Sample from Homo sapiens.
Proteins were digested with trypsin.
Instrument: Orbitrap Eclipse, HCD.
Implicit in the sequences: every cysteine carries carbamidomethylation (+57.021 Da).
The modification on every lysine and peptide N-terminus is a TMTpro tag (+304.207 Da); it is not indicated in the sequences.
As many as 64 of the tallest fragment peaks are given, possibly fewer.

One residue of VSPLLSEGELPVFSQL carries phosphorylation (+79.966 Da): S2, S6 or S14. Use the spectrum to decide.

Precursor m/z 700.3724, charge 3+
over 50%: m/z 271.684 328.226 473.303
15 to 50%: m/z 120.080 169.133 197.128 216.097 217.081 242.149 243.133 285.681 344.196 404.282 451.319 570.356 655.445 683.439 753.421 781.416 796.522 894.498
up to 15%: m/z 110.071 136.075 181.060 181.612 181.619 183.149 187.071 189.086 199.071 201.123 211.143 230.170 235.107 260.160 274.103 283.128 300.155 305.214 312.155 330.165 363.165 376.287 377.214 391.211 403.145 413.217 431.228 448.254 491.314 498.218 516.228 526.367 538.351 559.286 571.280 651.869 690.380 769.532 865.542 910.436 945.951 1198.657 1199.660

The position is S2, as in VS(ph)PLLSEGELPVFSQL. A modification at S2 accounts for b2 at 571.280, b4 at 781.416 and b5 at 894.498, whereas one at S6 does not. On the basis of b2 at 571.280, b4 at 781.416 and b5 at 894.498, the site that fits is S2, not S14.

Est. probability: 99%
Fragment annotation:
y2	260.16
y6	690.38
b1	404.28
b2	571.28
b4	781.42
b5	894.50
y2-H2O	242.15
y2-NH3	243.13
y3-NH3	330.17
b2-H3PO4	473.30
b3-H3PO4	570.36
b4-H3PO4	683.44
b5-H3PO4	796.52
b9-H3PO4	1198.66
a1	376.29
a4	753.42
int SEG	274.10
int GEL	300.16
int PVF	344.20
int FSQ	363.17
int SEGE	403.15
int PVFS	431.23
int PVFSQ	559.29
imm(F)	120.08
intact tag	305.21
b9-H3PO4 isotope	1199.66